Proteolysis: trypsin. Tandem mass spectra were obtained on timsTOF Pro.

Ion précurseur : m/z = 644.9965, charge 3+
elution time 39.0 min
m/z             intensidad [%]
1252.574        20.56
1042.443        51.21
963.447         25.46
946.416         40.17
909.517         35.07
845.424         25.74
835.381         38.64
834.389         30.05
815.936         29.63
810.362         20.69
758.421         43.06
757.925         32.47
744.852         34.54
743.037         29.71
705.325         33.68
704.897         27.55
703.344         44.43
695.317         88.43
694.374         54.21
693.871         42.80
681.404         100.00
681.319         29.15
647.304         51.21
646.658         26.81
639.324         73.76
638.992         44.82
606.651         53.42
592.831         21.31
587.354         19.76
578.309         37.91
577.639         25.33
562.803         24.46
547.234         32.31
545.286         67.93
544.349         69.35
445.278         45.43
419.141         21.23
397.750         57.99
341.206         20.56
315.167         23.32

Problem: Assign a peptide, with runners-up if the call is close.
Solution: DSTDKVYSQDLHVIQGK (high, 99%)

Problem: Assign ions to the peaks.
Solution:
681.404: y6
695.317: b12++
639.324: p-NH3+++
544.349: y5
397.750: y7++
694.374: y12++ isotope
606.651: y16+++
445.278: y4
638.992: p-H2O+++
758.421: y13++ isotope
693.871: y12++
909.517: y8
744.852: b13++
757.925: y13++
547.234: b5
577.639: y15+++
562.803: y10++
315.167: y3-NH3
419.141: b4
341.206: y6++
1252.574: b11